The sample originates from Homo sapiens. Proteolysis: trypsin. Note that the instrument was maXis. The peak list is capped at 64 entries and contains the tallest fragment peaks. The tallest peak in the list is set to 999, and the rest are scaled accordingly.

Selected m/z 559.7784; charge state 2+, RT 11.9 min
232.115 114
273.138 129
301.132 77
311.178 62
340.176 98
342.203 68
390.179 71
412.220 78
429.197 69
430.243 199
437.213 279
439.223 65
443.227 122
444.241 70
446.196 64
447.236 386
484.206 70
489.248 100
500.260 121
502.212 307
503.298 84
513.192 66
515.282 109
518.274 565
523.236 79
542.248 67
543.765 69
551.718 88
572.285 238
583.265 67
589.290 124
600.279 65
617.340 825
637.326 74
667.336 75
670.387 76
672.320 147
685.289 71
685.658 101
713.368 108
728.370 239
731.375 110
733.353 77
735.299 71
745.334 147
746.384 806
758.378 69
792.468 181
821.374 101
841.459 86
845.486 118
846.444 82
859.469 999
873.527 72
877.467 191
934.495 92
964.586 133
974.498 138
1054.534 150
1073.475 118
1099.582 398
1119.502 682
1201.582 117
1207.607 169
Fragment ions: [(859.469, "y7"), (617.340, "y5"), (746.384, "y6"), (518.274, "y4"), (447.236, "y3"), (502.212, "b4"), (437.213, "EVAH internal"), (728.370, "y6-18"), (430.243, "y7^2"), (672.320, "b6"), (974.498, "y8"), (500.260, "y4-18"), (841.459, "y7-18"), (301.132, "HY internal"), (484.206, "b4-18"), (342.203, "LEV internal")]
Sequences that fit:
  (+57.02)-SDLEVAHYK 85%
  something else 15%
Chemical formula: C49H75N13O17 | Error: +1.7 ppm | Cleavages seen: 6 of 8 | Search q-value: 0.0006 | Protein match: Complement component C8 beta chain (C8B, P07358) | Residues: 297-305 | Observed mass: 1117.542 Da